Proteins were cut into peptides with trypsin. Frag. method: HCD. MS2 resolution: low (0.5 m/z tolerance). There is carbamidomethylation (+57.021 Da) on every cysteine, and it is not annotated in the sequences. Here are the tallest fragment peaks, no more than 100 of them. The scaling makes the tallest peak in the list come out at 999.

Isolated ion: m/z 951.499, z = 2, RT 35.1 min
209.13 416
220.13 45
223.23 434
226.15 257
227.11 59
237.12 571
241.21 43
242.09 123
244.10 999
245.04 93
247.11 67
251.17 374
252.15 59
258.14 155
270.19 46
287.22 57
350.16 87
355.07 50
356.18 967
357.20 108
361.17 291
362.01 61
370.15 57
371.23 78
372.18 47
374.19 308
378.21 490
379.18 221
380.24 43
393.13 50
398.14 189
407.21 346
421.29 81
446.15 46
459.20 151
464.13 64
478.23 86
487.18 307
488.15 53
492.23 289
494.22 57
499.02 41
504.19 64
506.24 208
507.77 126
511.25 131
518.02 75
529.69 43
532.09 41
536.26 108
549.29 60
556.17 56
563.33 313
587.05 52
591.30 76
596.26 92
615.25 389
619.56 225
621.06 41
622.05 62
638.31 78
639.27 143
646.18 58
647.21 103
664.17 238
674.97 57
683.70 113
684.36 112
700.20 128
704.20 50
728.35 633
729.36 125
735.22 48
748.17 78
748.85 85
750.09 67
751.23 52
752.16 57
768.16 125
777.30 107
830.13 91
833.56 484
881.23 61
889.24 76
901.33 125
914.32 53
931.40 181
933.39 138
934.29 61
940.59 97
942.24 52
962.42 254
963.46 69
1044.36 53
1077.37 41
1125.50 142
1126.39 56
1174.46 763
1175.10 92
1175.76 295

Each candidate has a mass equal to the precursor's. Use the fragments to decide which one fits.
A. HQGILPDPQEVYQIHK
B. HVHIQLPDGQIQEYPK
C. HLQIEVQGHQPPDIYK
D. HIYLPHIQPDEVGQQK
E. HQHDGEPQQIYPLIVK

Answer: B
Counting the matched b and y ions gives 4 for A, 22 for B, 6 for C, 2 for D and 6 for E.

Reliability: 99%
What each peak is: 209.13 (a_2) | 226.15 (y_2-H2O) | 237.12 (b_2) | 244.10 (y_2) | 356.18 (b_3-H2O) | 357.20 (b_3-H2O+i) | 374.19 (b_3) | 407.21 (y_3) | 459.20 (a_4) | 487.18 (b_4) | 488.15 (b_4+i) | 536.26 (y_4) | 563.33 (b_10(2+)) | 615.25 (b_5) | 646.18 (y_5-H2O) | 647.21 (y_5-NH3) | 664.17 (y_5) | 728.35 (b_6) | 729.36 (b_6+i) | 777.30 (y_6) | 833.56 (y_14(2+)) | 940.59 (b_8) | 962.42 (y_8) | 963.46 (y_8+i) | 1077.37 (y_9) | 1125.50 (b_10) | 1126.39 (b_10+i) | 1174.46 (y_10)